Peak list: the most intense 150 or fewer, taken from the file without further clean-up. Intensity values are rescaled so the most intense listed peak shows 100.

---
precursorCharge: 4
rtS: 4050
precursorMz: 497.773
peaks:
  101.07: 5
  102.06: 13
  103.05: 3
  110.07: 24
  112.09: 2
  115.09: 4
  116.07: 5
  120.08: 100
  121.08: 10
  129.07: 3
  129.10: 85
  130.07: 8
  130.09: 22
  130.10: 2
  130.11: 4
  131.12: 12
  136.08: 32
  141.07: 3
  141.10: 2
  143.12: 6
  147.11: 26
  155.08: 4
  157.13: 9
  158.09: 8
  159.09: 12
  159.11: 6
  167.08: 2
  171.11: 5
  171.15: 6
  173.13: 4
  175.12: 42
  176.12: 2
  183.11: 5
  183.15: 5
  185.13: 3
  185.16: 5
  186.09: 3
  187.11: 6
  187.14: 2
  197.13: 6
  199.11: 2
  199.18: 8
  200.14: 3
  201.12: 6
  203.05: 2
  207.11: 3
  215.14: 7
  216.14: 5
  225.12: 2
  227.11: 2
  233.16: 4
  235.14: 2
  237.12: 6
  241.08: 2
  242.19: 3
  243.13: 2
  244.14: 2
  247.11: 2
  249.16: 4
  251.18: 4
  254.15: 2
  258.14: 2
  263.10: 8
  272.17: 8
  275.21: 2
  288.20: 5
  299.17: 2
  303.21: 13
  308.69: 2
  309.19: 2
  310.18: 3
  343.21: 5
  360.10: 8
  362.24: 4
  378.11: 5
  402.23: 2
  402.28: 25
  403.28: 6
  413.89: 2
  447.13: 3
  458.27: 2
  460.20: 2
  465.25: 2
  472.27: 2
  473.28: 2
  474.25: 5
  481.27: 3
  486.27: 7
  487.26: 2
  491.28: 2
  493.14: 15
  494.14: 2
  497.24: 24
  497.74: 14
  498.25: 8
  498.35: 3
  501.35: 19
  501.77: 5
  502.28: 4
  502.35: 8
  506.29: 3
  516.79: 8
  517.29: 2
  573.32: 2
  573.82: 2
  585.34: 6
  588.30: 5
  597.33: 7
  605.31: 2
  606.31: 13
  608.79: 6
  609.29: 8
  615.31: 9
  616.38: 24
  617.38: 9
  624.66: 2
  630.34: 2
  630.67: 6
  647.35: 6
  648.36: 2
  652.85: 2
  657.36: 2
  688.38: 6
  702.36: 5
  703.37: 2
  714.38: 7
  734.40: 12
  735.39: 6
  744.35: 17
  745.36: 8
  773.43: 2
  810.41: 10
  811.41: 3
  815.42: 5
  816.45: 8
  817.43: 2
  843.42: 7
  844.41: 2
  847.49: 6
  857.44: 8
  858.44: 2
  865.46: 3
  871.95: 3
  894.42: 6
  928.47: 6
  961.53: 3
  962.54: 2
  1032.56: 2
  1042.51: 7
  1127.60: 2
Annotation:
147.11 y1 +K
275.21 y2 +K
362.24 y3 +S
491.28 y4 +E
606.31 y5 +D
734.40 y6 +K
847.49 y7 +L
961.53 y8 +N
481.27 y8 2+
1032.56 y9 +A
516.79 y9 2+
630.34 y16 3+
187.11 b2 +VS
343.21 b3 +R
585.34 b5 +LE
714.38 b6 +E
843.42 b7 +E
857.44 b15 2+
129.10 y1-H2O
130.09 y1-NH3
588.30 y5-H2O
472.27 y8-H2O 2+
159.11 a2
815.42 a7
102.06 immonium E
112.09 immonium R-NH3
517.29 y9 2+ M+1
962.54 y8 M+1
Putative IDs:
#1 VSRLEEELANLKDESKK - 0.99
Formula: C84H146N24O31 | Matched intensity: 24% | Bonds covered: 15 of 16 | Source protein: Golgin subfamily B member 1 (GOLGB1, Q14789) | Protein positions: 1009-1025 | Order not shown by the fragments: L4-E5

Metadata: The sample derives from Homo sapiens. Conditions of this sample: material: fibroblast cells; treatment: interleukin 1-beta; extract: nuclear protein fraction; method: data-dependent LC-MS/MS, Q Exactive, label-free. Proteins were cut into peptides with trypsin. Note that fragmentation was by HCD.